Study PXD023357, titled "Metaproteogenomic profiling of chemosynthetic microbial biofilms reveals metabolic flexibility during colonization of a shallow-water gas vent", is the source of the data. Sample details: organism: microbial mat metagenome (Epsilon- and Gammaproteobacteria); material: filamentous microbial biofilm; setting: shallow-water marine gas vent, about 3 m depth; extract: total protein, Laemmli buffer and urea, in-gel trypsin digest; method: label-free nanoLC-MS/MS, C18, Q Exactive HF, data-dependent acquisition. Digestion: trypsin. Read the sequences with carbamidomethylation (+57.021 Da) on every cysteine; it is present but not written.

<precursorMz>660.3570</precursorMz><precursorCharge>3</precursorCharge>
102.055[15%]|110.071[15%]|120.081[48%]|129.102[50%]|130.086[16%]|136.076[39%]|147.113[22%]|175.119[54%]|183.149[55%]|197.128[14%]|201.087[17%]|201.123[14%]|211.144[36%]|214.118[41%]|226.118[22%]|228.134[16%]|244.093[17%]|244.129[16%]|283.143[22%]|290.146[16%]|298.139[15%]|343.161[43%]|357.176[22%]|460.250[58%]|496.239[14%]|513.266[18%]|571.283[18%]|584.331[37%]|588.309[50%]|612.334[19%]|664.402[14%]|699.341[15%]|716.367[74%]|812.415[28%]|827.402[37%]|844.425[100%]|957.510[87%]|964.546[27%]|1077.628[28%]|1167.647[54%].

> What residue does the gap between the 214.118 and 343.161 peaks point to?
Measured gap 129.043 versus residue mass 129.043: a match to glutamate (E).

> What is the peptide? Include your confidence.
VNELGVAEPIIQQQGLDR
ID confidence: very strong, 99%

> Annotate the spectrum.
102.055 E immonium, 175.119 y1, 183.149 internal PI-28, 201.087 internal AE, 211.144 internal PI, 214.118 b2, 228.134 internal GVA, 244.093 internal NE, 290.146 y2, 298.139 internal AEP, 343.161 b3, 357.176 internal NEL, 460.250 y4, 496.239 b5-17, 513.266 b5, 571.283 y5-17, 584.331 y10^2, 588.309 y5, 612.334 b6, 699.341 y6-17, 716.367 y6, 812.415 b8, 827.402 y7-17, 844.425 y7, 957.510 y8, 1167.647 y10

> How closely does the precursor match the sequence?
The computed m/z is 660.3567; the error is therefore +0.4 ppm.

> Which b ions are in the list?
b2, b3, b5, b6 and b8.

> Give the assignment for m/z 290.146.
The annotation at m/z 290.146 is y2, which stands for the last 2 residues (DR), charge 1+.

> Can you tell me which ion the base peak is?
The peak at m/z 844.425 is the ion y7, which here means the last 7 residues (QQQGLDR), charge 1+.